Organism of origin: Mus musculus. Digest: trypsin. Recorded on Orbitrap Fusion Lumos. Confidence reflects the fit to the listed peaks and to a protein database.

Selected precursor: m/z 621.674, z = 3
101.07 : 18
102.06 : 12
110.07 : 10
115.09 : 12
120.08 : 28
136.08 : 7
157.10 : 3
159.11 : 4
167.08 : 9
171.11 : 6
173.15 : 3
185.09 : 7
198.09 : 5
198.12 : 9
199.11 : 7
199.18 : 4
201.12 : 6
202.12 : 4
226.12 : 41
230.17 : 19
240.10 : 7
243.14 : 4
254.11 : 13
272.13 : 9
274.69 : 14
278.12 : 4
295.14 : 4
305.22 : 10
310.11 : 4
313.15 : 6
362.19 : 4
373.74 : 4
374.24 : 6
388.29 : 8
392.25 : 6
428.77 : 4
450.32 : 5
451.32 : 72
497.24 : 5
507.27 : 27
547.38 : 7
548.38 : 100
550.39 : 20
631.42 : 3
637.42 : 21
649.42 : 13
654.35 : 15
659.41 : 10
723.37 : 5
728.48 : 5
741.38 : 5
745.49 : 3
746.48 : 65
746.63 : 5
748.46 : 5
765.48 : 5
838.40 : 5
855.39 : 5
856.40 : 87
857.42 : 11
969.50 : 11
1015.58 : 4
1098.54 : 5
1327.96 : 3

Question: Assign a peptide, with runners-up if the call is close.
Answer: (tmtpro)-SDFSDLEQSVK(tmtpro)
Probability: 99%

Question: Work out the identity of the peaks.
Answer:
101.07,imm(Q)
102.06,imm(E)
120.08,imm(F)
305.22,intact tag
374.24,y4-H2O 2+
392.25,b1
451.32,y1
507.27,b2
550.39,y2
637.42,y3
654.35,b3
723.37,b4-H2O
741.38,b4
748.46,y4-NH3
765.48,y4
838.40,b5-H2O
856.40,b5
969.50,b6
1098.54,b7

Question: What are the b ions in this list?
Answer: b1, b2, b3, b4, b5, b6 and b7.